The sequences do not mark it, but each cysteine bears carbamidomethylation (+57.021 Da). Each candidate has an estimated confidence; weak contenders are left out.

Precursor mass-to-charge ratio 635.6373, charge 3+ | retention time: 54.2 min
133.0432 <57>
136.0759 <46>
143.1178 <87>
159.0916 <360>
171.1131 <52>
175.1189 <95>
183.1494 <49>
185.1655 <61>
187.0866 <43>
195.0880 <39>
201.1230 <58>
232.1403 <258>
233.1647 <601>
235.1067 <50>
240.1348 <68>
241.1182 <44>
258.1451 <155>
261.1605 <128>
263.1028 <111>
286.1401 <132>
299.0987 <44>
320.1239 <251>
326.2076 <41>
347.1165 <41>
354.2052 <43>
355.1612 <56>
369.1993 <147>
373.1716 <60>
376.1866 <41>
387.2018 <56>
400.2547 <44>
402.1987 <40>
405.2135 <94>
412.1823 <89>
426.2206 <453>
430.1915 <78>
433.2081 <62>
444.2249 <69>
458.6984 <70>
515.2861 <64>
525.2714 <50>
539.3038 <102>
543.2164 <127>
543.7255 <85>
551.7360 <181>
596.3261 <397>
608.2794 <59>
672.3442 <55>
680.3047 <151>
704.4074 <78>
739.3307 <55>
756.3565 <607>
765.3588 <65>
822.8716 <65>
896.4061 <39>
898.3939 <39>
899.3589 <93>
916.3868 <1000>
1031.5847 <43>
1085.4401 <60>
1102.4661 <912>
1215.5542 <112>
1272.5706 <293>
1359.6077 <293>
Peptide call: IFDGLSGLWCCGLGHGR (99%)
Modified residues: only the fixed ones | Calculated monoisotopic mass: 1903.8822 Da | Mass error: +4.1 ppm | Bond coverage: 16 of 16 | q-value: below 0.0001 | Order not fixed by the main ion series: none
Matched peaks: imm C(cam) 133.0432 | internal GL-CO 143.1178 | imm W 159.0916 | internal GL 171.1131 | y_1 175.1189 | internal GH 195.0880 | internal LS 201.1230 | y_2 232.1403 | a_2 233.1647 | internal FD-CO 235.1067 | internal GLS-H2O 240.1348 | internal GLS 258.1451 | b_2 261.1605 | internal FD 263.1028 | internal DGL 286.1401 | internal FDG 320.1239 | internal WC 347.1165 | y_3 369.1993 | internal DGLS 373.1716 | b_3 376.1866 | a_4 405.2135 | y_4 426.2206 | b_4 433.2081 | internal SGLW 444.2249 | y_8^2 458.6984 | y_5 539.3038 | y_9^2 551.7360 | y_6 596.3261 | y_10^2 608.2794 | y_12^2 680.3047 | y_7-NH3 739.3307 | y_7 756.3565 | y_14^2 765.3588 | y_15^2 822.8716 | y_16^2 896.4061 | y_8-NH3 899.3589 | y_8 916.3868 | y_9-NH3 1085.4401 | y_9 1102.4661 | y_10 1215.5542 | y_11 1272.5706 | y_12 1359.6077

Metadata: Proteolysis was carried out with trypsin. Fragmentation: HCD; instrument: Q Exactive HF.